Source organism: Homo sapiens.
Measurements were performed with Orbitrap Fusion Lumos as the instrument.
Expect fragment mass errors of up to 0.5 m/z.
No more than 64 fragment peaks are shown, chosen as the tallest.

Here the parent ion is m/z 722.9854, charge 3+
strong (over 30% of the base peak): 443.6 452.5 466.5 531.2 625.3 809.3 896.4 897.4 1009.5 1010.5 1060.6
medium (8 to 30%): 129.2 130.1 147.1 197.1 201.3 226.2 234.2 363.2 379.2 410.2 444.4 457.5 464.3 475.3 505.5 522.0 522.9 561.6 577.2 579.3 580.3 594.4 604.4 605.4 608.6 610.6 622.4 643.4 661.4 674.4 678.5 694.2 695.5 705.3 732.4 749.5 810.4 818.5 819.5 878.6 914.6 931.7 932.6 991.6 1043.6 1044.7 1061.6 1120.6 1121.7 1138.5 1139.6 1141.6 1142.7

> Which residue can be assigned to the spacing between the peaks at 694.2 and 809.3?
Gap 115.1: aspartate (D), residue mass 115.0.

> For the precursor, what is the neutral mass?
2165.934 Da, i.e. (m/z − 1.00728) × 3.

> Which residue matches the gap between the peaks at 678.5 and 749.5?
gap=71.0; residue=alanine (A); residue mass=71.0

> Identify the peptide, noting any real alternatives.
QLHLEGAS(ph)LELSDDDTESK
Assignment confidence: 0.99

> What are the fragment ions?
y1 (147.1), y2 (234.2), y3 (363.2), y4 (464.3), y5 (579.3), y6 (694.2), y7 (809.3), y8 (896.4), y9 (1009.5), y9^2 (505.5), y10 (1138.5), b3 (379.2), b6 (678.5), b7 (749.5), y1-H2O (129.2), y17-H3PO4^2 (914.6), b4-NH3 (475.3), b7-NH3 (732.4), b8-H3PO4 (818.5), b9-H3PO4^2 (466.5), b10-H3PO4 (1060.6), b10-H3PO4^2 (531.2), y7 isotope (810.4), b8-H3PO4 isotope (819.5), b10-H3PO4 isotope (1061.6)

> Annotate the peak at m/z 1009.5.
The ion at m/z 1009.5 is y9, corresponding to the last 9 residues (LSDDDTESK), charge 1+.

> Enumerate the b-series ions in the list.
b3, b6 and b7.

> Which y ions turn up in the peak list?
y1, y2, y3, y4, y5, y6, y7, y8, y9 and y10.